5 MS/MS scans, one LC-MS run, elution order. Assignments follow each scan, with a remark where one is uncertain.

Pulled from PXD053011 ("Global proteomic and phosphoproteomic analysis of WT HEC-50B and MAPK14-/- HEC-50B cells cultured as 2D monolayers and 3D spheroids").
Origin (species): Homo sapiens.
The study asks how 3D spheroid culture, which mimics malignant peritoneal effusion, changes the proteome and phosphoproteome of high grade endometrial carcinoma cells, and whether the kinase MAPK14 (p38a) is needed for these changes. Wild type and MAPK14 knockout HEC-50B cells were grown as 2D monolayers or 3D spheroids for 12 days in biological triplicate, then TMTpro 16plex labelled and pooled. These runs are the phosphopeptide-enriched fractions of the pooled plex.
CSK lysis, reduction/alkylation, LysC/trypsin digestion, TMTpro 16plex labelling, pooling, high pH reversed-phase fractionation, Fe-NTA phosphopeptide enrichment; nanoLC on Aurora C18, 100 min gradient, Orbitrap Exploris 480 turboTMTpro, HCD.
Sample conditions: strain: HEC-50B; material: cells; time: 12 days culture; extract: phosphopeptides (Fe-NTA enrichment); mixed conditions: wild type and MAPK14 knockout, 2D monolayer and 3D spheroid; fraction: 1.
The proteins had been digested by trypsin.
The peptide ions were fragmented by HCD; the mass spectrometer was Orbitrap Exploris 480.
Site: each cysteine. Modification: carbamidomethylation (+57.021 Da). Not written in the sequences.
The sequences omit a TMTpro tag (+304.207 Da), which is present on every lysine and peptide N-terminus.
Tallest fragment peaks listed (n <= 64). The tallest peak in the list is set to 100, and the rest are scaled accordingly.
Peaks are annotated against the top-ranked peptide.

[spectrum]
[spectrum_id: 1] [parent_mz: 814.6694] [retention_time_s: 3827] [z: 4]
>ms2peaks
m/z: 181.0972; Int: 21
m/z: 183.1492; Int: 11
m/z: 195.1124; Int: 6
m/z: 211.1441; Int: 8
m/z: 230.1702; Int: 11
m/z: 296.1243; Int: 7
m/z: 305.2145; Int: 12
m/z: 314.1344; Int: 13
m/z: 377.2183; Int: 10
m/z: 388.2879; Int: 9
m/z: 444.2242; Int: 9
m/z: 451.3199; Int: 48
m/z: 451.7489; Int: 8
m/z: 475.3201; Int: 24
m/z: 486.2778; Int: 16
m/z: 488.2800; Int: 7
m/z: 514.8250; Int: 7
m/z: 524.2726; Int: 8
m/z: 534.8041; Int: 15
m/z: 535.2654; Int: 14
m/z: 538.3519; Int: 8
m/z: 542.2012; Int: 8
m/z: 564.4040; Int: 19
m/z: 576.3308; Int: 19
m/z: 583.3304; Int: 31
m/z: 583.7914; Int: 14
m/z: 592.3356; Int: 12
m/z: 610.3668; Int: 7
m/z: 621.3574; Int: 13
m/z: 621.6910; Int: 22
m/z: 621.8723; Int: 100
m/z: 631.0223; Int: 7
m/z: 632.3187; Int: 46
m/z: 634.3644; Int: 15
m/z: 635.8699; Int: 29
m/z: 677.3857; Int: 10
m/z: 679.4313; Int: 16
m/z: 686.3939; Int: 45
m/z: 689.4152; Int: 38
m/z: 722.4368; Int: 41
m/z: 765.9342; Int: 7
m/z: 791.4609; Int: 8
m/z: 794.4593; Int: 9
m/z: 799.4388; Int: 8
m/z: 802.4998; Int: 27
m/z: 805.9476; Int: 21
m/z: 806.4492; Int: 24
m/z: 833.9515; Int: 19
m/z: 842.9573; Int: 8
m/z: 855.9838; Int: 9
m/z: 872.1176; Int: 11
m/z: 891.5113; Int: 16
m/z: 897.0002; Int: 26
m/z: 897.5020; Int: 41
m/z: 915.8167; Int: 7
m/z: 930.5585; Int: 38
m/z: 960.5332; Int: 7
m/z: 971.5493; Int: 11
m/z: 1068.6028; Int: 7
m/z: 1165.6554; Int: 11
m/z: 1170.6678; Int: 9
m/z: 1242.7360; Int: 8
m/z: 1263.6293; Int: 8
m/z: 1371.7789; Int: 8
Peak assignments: 451.3199: y1; 564.4040: y2; 679.4313: y3; 794.4593: y4; 891.5113: y5; 475.3201: b2; 805.9476: b10²⁺; 960.5332: y6-H3PO4; 1170.6678: y8-H3PO4; 634.3644: y9-H3PO4²⁺; 897.0002: b12-H3PO4²⁺; 305.2145: tag ion; 806.4492: b10²⁺ isotope; 897.5020: b12-H3PO4²⁺ isotope
Hits: {"GLPSTSSKEDVT(+79.97)PPLS(+79.97)PDDLK": "85%", "none of these": "15%"}
Mods: phosphorylation on T12 and phosphorylation on S16
Species: Homo sapiens
Measured neutral mass: 3254.648 Da

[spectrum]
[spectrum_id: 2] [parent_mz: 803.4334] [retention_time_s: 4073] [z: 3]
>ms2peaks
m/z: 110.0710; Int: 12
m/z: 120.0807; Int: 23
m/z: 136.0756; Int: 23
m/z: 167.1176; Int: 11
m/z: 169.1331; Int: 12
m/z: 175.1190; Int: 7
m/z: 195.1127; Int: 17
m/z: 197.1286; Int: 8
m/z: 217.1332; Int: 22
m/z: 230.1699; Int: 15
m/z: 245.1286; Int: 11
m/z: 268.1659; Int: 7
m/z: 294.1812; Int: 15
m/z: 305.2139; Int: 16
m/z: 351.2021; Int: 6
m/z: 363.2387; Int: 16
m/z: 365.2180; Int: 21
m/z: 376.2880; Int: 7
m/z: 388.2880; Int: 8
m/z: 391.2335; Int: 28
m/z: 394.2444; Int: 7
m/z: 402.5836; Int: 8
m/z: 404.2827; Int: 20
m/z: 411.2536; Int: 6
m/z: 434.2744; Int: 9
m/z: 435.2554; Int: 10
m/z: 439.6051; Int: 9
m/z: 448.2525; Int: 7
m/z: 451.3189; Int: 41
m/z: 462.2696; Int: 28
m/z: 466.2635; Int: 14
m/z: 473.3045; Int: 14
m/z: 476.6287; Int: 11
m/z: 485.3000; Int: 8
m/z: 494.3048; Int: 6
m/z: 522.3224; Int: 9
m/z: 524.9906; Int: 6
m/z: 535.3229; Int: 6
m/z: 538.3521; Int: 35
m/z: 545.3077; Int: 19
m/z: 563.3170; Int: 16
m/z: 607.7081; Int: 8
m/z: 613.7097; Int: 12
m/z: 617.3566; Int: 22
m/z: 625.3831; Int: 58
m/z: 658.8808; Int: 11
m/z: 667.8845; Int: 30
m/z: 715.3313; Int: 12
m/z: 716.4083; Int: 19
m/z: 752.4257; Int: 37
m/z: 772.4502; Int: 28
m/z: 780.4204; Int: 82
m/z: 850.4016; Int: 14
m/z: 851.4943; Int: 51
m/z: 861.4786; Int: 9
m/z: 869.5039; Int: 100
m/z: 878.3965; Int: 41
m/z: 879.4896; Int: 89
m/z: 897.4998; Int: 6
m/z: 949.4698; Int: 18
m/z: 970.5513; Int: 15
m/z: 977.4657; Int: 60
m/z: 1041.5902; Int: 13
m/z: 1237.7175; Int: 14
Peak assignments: 451.3189: y1; 538.3521: y2; 625.3831: y3; 772.4502: y4; 869.5039: y5; 435.2554: y5²⁺; 970.5513: y6; 1041.5902: y7; 1237.7175: y9; 667.8845: y10²⁺; 716.4083: y11²⁺; 404.2827: b1; 715.3313: b4; 878.3965: b5; 977.4657: b6; 851.4943: y5-H2O; 658.8808: y10-H2O²⁺; 473.3045: b2-H3PO4; 617.3566: b4-H3PO4; 780.4204: b5-H3PO4; 879.4896: b6-H3PO4; 376.2880: a1; 850.4016: a5; 949.4698: a6; 167.1176: int. PP-CO; 169.1331: int. VP-CO; 195.1127: int. PP; 197.1286: int. VP; 217.1332: int. PF-CO; 245.1286: int. PF; 268.1659: int. PVA; 294.1812: int. VPP; 365.2180: int. PPVA; 391.2335: int. VPPP; 462.2696: int. PPPVA; 466.2635: int. PPVAT; 563.3170: int. PPPVAT; 120.0807: immonium F; 136.0756: immonium Y; 305.2139: tag ion
Hits: {"VS(+79.97)SGYVPPPVATPFSSK": "80%", "VSS(+79.97)GYVPPPVATPFSSK": "20%"}
These differ only in where the modification sits.
Species: Homo sapiens
Measured neutral mass: 2407.278 Da

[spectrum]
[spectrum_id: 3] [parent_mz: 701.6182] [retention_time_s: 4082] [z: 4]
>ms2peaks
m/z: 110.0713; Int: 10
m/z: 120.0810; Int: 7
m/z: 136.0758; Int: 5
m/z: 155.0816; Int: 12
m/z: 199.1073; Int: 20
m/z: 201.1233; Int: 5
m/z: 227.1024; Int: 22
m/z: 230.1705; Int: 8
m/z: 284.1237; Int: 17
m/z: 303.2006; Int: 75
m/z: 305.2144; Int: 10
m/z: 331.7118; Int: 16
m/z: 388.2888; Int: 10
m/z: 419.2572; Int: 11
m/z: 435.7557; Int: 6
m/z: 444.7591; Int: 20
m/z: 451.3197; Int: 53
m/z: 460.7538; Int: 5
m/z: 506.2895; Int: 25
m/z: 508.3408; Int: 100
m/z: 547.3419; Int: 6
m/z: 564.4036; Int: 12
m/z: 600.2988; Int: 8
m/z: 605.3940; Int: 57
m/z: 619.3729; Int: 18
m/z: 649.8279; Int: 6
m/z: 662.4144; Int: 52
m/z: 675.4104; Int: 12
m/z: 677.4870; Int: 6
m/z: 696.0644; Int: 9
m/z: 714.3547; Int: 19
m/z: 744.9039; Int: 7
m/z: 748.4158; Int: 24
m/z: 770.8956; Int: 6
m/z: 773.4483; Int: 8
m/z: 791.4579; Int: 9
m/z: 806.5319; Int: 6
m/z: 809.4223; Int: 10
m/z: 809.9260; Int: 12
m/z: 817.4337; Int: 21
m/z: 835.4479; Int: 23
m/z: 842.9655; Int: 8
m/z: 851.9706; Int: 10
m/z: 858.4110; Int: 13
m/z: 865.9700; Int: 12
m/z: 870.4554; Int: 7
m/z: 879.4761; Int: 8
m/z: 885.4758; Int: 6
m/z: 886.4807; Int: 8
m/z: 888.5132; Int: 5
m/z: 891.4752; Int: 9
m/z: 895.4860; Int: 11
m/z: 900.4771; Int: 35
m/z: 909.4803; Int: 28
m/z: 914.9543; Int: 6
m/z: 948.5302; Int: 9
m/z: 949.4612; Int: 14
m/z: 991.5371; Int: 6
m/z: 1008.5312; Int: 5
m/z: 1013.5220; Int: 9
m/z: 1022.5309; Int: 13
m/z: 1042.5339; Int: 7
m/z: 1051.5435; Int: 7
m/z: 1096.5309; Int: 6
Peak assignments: 451.3197: y1; 508.3408: y2; 605.3940: y3; 303.2006: y3²⁺; 662.4144: y4; 331.7118: y4²⁺; 791.4579: y5; 888.5132: y6; 444.7591: y6²⁺; 744.9039: y11²⁺; 419.2572: b1; 506.2895: b2; 619.3729: b3; 748.4158: b4; 835.4479: b5; 948.5302: b6; 858.4110: b12²⁺; 914.9543: b13²⁺; 773.4483: y5-H2O; 435.7557: y6-H2O²⁺; 879.4761: y14-H3PO4²⁺; 817.4337: b5-H2O; 809.4223: b12-H3PO4²⁺; 865.9700: b13-H3PO4²⁺; 909.4803: b14-H3PO4²⁺; 949.4612: b14-H2O²⁺; 1022.5309: b16-H3PO4²⁺; 155.0816: int. GP; 199.1073: int. PE-CO; 201.1233: int. SL; 227.1024: int. PE; 284.1237: int. PEG; 305.2144: tag ion; 809.9260: b12-H3PO4²⁺ isotope
Hits: {"NSLESISS(+79.97)IDRELSPEGPGK": "50%", "NSLESIS(+79.97)SIDRELSPEGPGK": "50%"}
These differ only in where the modification sits.
Species: Homo sapiens
Measured neutral mass: 2802.444 Da

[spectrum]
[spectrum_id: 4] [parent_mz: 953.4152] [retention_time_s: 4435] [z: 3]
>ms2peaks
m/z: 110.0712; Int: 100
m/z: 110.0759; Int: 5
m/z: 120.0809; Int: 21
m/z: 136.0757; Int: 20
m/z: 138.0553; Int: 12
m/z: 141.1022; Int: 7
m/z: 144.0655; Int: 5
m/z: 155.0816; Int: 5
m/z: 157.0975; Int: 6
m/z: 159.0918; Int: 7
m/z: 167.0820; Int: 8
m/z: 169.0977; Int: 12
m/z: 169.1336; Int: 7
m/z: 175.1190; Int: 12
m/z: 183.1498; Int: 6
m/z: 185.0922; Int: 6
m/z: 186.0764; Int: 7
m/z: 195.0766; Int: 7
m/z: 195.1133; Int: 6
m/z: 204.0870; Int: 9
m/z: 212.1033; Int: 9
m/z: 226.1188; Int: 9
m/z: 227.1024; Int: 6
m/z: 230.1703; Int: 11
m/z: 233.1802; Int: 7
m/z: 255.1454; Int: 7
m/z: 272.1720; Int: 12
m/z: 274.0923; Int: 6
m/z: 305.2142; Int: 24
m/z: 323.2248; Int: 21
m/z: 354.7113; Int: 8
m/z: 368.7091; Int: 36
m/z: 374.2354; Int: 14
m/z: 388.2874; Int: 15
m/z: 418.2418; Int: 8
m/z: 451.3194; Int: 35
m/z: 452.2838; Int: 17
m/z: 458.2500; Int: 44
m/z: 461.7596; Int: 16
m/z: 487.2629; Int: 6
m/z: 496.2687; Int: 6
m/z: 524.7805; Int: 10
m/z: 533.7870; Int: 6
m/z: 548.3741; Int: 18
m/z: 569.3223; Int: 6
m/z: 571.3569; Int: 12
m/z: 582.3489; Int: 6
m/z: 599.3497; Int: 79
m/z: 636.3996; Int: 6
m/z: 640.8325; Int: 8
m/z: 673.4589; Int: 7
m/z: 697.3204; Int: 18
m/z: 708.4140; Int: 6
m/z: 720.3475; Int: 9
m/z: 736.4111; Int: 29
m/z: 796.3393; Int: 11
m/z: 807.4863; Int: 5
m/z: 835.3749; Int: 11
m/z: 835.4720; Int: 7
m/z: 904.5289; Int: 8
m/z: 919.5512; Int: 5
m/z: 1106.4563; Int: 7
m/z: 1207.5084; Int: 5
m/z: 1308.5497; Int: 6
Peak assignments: 175.1190: y1; 272.1720: y2; 458.2500: y3; 720.3475: y5; 835.3749: y6; 452.2838: b1; 599.3497: b2; 736.4111: b3; 368.7091: b3²⁺; 835.4720: b4; 418.2418: b4²⁺; 461.7596: b5²⁺; 533.7870: b7²⁺; 640.8325: b9²⁺; 255.1454: y2-NH3; 1106.4563: y9-H3PO4; 1207.5084: y10-H3PO4; 1308.5497: y11-H3PO4; 496.2687: b6-H2O²⁺; 524.7805: b7-H2O²⁺; 571.3569: a2; 708.4140: a3; 807.4863: a4; 157.0975: int. GV; 110.0712: immonium H; 120.0809: immonium F; 159.0918: immonium W; 305.2142: tag ion
Hits: {"FFHVSSGVDGDTTSS(+79.97)DDFDWPR": "50%", "FFHVSSGVDGDTTS(+79.97)SDDFDWPR": "40%", "FFHVSSGVDGDTT(+79.97)SSDDFDWPR": "5%"}
These differ only in where the modification sits.
Species: Homo sapiens
Measured neutral mass: 2857.224 Da

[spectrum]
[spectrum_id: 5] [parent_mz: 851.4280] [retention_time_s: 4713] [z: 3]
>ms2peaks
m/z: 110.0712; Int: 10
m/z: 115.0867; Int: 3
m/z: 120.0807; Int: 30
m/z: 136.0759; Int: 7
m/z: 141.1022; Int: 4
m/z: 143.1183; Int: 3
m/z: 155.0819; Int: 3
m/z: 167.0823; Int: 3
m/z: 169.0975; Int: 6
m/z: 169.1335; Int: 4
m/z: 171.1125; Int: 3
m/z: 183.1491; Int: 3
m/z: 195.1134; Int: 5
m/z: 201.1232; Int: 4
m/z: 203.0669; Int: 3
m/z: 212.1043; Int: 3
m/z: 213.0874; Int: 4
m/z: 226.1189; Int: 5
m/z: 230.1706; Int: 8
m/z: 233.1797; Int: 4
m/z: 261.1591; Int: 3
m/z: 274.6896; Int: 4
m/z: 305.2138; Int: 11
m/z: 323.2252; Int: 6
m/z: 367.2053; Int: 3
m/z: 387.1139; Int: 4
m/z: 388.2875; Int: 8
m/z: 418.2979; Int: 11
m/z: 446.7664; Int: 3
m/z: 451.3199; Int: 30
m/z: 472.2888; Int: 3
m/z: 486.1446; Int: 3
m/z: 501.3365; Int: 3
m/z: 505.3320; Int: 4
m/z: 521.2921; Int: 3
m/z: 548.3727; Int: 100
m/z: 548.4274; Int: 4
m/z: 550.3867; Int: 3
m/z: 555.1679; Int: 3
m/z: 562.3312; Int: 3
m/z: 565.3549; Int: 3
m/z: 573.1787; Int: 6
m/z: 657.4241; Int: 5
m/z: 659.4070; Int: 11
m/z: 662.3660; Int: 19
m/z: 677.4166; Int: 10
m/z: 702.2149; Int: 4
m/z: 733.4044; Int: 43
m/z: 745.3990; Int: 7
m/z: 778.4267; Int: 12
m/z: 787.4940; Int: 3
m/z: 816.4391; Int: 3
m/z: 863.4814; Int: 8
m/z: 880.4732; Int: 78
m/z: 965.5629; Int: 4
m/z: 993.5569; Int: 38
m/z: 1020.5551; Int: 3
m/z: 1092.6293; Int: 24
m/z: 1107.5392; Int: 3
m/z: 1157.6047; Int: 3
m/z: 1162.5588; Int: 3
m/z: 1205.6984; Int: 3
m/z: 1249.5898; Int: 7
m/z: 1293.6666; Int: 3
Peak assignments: 451.3199: y1; 548.3727: y2; 274.6896: y2²⁺; 677.4166: y3; 863.4814: y5; 418.2979: b1; 662.3660: b3; 733.4044: b4; 880.4732: b5; 993.5569: b6; 1092.6293: b7; 1205.6984: b8; 659.4070: y3-H2O; 1162.5588: y8-H3PO4; 1249.5898: y9-H3PO4; 965.5629: a6; 201.1232: int. IS; 203.0669: int. SD; 261.1591: int. FI; 120.0807: immonium F; 305.2138: tag ion
Hits: {"LEDAFIVISDS(+79.97)DGEEPK": "65%", "LEDAFIVIS(+79.97)DSDGEEPK": "35%"}
These differ only in where the modification sits.
Species: Homo sapiens
Measured neutral mass: 2551.262 Da